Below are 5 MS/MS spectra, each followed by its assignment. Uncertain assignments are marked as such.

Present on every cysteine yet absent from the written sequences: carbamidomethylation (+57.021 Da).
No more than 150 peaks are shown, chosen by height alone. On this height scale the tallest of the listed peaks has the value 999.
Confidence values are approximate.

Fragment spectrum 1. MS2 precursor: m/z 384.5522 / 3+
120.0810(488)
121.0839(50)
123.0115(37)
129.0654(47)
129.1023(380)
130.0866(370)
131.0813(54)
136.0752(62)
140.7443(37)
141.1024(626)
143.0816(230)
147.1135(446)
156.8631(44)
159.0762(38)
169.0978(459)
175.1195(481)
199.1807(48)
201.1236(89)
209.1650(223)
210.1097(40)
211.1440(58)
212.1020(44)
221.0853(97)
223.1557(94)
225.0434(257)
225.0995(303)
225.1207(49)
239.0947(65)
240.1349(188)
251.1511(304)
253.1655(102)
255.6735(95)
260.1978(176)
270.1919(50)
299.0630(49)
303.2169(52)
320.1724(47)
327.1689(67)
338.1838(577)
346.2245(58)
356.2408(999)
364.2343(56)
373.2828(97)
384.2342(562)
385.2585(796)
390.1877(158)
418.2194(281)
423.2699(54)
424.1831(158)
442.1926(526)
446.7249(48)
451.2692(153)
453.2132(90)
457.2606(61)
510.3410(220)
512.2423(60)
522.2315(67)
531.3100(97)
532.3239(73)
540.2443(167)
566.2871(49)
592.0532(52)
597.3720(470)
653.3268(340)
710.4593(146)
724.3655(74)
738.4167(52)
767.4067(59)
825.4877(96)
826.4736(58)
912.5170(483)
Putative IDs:
1. PAASDISHLIK (0.90)
Marked peaks: y1-H2O = 129.1023, y1-NH3 = 130.0866, a2 = 141.1024, y1 = 147.1135, b2 = 169.0978, b3 = 240.1349, y4²⁺ = 255.6735, y2 = 260.1978, internal ISH-H2O = 320.1724, b4 = 327.1689, internal ISH = 338.1838, internal HLI = 364.2343, y3 = 373.2828, b8²⁺ = 390.1877, b5-H2O = 424.1831, b5 = 442.1926, b9²⁺ = 446.7249, internal ISHL = 451.2692, internal DISH = 453.2132, y4 = 510.3410, y5 = 597.3720, y6 = 710.4593, y7 = 825.4877, y8 = 912.5170

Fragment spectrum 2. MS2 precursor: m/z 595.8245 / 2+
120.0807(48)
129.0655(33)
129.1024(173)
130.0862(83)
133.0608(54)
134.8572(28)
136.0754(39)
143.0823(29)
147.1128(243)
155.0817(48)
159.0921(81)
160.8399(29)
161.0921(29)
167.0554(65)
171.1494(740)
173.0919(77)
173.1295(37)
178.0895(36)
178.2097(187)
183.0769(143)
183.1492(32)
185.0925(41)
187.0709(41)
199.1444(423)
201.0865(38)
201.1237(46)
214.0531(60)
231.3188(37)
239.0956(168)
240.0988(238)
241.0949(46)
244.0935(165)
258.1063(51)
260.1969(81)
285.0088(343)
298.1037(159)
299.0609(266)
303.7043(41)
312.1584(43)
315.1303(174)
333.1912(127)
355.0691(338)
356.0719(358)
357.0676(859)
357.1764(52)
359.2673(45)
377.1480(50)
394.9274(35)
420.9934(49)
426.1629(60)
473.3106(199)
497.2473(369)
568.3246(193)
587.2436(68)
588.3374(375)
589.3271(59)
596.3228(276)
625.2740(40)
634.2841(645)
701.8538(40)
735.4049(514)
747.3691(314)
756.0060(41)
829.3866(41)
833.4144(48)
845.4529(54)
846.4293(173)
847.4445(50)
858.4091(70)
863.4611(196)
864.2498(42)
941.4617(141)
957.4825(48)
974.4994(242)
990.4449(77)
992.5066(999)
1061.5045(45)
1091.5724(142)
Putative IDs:
1. VVEQFN(deam)NVLK (0.95)
Marked peaks: imm(F) = 120.0807, y1-H2O = 129.1024, y1-NH3 = 130.0862, y1 = 147.1128, a2 = 171.1494, b2 = 199.1444, y2 = 260.1969, internal VEQ = 357.1764, y3 = 359.2673, internal FN(deam)N = 377.1480, y4 = 473.3106, y5 = 588.3374, y6 = 735.4049, y7-NH3 = 846.4293, y7 = 863.4611, y8-H2O = 974.4994, y8 = 992.5066, y9 = 1091.5724

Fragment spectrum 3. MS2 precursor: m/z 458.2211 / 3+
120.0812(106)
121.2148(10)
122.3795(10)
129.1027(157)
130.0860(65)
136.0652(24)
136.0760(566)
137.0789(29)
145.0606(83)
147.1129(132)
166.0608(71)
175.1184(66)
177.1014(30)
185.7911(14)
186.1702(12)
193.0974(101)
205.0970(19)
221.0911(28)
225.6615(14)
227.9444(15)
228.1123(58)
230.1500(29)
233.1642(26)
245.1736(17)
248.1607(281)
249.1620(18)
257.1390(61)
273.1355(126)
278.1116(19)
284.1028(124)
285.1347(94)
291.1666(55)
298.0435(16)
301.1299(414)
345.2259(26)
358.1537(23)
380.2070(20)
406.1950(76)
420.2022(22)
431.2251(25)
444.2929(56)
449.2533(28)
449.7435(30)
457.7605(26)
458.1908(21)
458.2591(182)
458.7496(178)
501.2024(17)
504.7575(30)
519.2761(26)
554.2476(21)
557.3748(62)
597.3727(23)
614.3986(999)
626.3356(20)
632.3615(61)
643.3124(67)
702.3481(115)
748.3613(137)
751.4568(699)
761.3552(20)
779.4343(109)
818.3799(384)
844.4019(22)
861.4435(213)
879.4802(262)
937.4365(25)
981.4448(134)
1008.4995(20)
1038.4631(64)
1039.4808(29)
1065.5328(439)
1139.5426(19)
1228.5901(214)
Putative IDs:
1. SGYGFINRN(deam)DTK (0.55)
2. SGYGFIN(deam)RNDTK (0.45)
Positional isomers that this scan does not fully resolve.
Marked peaks for the leading candidate: imm(F) = 120.0812, y1-H2O = 129.1027, y1-NH3 = 130.0860, imm(Y) = 136.0760, imm(Y) iso1 = 137.0789, b2 = 145.0606, y1 = 147.1129, y2-H2O = 230.1500, y2 = 248.1607, y2 iso1 = 249.1620, internal GYG = 278.1116, y7²⁺ = 431.2251, internal NRN(deam)D = 501.2024, y8²⁺ = 504.7575, b10-H2O²⁺ = 554.2476, y11²⁺ = 643.3124, y6 = 748.3613, y7 = 861.4435, y9 = 1065.5328, y10 = 1228.5901

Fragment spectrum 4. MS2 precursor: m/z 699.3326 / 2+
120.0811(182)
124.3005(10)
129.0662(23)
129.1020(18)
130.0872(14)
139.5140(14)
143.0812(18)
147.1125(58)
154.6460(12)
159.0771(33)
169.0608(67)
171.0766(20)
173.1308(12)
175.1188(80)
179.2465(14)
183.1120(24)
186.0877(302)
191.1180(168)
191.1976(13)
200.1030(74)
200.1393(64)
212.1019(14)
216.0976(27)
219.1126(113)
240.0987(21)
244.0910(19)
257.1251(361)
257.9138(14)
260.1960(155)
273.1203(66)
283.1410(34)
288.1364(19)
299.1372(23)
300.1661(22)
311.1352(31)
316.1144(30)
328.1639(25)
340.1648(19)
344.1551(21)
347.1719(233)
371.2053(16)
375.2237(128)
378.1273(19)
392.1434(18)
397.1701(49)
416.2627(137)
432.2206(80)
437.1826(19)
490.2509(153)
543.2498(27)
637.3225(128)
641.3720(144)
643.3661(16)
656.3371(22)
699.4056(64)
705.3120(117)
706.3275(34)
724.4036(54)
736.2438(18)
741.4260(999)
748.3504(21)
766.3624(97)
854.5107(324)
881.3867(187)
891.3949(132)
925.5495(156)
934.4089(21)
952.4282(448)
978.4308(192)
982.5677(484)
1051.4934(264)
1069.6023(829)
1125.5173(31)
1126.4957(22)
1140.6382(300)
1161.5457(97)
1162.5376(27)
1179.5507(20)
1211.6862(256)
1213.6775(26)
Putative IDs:
1. FAQVADEFN(deam)DLK (0.99)
Marked peaks: imm(F) = 120.0811, y1-H2O = 129.1020, y1-NH3 = 130.0872, y1 = 147.1125, a2 = 191.1180, b2 = 219.1126, y2 = 260.1960, internal ADE = 316.1144, b3 = 347.1719, y3 = 375.2237, internal FN(deam)D = 378.1273, internal DEF = 392.1434, y4 = 490.2509, y5 = 637.3225, y6-H2O = 748.3504, y6 = 766.3624, y7 = 881.3867, b8-NH3 = 891.3949, y8-H2O = 934.4089, y8 = 952.4282, y9 = 1051.4934, y10-H2O = 1161.5457, y10 = 1179.5507

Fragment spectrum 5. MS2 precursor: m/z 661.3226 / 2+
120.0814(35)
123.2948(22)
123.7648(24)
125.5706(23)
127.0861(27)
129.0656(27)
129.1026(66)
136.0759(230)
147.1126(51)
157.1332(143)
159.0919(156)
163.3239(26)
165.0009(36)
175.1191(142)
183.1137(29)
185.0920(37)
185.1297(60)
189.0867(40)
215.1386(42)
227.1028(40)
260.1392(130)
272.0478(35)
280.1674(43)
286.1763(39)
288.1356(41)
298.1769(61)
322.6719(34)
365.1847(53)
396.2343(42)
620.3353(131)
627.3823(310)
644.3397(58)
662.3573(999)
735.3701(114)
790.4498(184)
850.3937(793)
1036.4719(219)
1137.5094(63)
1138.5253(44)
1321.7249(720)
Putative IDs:
1. ALTWN(deam)DSASSLR (0.99)
Marked peaks: a2 = 157.1332, imm(W) = 159.0919, y1 = 175.1191, b2 = 185.1297, internal LT = 215.1386, internal TW-CO = 260.1392, b3 = 286.1763, internal TW = 288.1356, y6 = 620.3353, y7 = 735.3701, y8 = 850.3937, y9 = 1036.4719, y10 = 1137.5094

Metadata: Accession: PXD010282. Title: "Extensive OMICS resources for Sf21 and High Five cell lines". Species listed for the study: Spodoptera frugiperda and Trichoplusia ni. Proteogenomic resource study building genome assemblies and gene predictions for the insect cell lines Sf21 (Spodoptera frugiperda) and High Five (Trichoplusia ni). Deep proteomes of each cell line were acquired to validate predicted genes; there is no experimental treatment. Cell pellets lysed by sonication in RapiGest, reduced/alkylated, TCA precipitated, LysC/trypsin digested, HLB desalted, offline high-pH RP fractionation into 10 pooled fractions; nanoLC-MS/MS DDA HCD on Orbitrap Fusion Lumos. For digestion, trypsin was used. Fragments with a clear isotope pattern were recalculated as singly charged ions.